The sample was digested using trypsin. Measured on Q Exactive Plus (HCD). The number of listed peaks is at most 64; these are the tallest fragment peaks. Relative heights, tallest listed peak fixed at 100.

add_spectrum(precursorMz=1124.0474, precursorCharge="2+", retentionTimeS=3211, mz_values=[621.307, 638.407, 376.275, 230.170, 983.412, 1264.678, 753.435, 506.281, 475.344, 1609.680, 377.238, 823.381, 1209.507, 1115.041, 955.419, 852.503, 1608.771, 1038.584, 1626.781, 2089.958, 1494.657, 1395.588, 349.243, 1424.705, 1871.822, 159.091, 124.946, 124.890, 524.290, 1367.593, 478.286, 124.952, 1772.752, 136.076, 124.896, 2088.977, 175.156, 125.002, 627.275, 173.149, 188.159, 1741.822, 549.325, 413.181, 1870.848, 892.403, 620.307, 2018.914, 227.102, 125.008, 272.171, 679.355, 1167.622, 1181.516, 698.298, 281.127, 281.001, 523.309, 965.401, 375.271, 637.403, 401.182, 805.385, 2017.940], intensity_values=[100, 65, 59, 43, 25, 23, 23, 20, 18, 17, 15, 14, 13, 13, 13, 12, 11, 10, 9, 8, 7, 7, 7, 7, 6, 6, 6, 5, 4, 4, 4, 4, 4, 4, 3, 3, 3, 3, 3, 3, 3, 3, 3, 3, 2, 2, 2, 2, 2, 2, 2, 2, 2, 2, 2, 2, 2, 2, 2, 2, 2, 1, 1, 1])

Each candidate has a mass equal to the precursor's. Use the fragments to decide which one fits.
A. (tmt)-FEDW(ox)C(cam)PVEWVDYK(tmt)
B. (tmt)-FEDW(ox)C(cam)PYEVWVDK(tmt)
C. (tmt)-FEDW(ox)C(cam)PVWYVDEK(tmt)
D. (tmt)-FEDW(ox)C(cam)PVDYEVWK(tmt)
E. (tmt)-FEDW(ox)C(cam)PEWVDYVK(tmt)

E.

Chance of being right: 90%
Annotation: 136.076 -> imm Y, 159.091 -> imm W, 227.102 -> int. PE, 230.170 -> whole tag, 349.243 -> a1, 376.275 -> y1, 377.238 -> b1, 401.182 -> int. WVD, 413.181 -> int. PEW, 475.344 -> y2, 478.286 -> a2, 506.281 -> b2, 621.307 -> b3, 627.275 -> int. PEWVD, 638.407 -> y3, 753.435 -> y4, 823.381 -> b4, 852.503 -> y5, 955.419 -> a5, 965.401 -> b5-H2O, 983.412 -> b5, 1038.584 -> y6, 1115.041 -> precursor-H2O(2+), 1167.622 -> y7, 1181.516 -> a7, 1209.507 -> b7, 1264.678 -> y8, 1367.593 -> a8, 1395.588 -> b8, 1424.705 -> y9, 1494.657 -> b9, 1608.771 -> y10-H2O, 1609.680 -> b10, 1626.781 -> y10, 1741.822 -> y11, 1772.752 -> b11, 1870.848 -> y12, 1871.822 -> b12